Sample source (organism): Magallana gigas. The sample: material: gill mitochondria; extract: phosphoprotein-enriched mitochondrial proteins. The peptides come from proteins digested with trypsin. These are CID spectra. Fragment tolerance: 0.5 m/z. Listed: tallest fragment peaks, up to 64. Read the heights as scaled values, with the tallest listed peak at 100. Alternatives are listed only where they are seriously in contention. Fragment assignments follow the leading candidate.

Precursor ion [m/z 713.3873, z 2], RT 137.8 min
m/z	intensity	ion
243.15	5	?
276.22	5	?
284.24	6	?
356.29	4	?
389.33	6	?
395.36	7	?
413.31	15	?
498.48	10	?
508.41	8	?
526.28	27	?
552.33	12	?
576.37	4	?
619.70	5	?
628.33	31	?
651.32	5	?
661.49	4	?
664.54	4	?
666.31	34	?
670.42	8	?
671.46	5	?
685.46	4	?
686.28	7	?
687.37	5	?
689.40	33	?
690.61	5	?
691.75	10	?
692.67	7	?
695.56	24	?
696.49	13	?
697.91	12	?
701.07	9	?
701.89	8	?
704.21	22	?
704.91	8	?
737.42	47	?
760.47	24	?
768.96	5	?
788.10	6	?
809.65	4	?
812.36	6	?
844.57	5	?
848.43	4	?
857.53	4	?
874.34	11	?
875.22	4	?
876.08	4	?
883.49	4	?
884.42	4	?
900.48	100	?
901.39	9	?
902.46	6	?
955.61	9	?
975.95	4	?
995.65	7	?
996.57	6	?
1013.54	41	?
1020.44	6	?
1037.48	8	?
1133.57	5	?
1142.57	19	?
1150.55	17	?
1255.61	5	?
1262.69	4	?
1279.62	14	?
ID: unknown
Neutral mass: 1424.760 Da